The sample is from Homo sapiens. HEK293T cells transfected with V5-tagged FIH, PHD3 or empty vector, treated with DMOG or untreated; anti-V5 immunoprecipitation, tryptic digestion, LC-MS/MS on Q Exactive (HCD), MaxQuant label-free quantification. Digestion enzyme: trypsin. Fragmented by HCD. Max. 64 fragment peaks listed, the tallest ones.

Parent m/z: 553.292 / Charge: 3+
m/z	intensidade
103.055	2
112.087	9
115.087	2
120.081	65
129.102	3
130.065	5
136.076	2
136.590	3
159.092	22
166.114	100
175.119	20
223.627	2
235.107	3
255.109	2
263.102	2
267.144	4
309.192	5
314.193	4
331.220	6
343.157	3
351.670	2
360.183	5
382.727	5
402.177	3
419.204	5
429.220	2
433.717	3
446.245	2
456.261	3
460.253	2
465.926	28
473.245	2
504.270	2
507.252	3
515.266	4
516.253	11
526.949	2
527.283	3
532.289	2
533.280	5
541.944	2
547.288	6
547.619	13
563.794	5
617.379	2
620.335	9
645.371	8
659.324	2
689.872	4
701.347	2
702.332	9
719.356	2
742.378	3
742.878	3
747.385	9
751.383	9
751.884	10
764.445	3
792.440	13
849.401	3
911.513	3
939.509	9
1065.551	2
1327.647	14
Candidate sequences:
1. FDRLLFFWSDRR | very strong
PTMs: none
Calculated mass: 1656.8525 Da
Matched intensity: 87%
Cleavages seen: 11 of 11
Residues whose order the peaks leave open: none
Fragment assignments:
immonium R-NH3	112.087
immonium F	120.081
immonium W	159.092
y2++	166.114
y1+	175.119
y3++	223.627
a2+	235.107
b2+	263.102
y4++	267.144
y2-NH3+	314.193
y2+	331.220
y5-NH3++	351.670
y5++	360.183
b3-NH3+	402.177
b3+	419.204
y3-NH3+	429.220
y6++	433.717
y3+	446.245
y10+++	465.926
y11+++	504.270
y7++	507.252
b4-NH3+	515.266
y4-NH3+	516.253
b4+	532.289
y4+	533.280
prec-H2O+++	547.288
prec-NH3+++	547.619
y8++	563.794
a5+	617.379
y9++	620.335
b5+	645.371
y10-NH3++	689.872
y5-H2O+	701.347
y5-NH3+	702.332
y5+	719.356
b11++	742.378
b11++ 13C	742.878
y11-NH3++	747.385
a6+	764.445
b6+	792.440
y6-NH3+	849.401
a7+	911.513
b7+	939.509
b10+	1327.647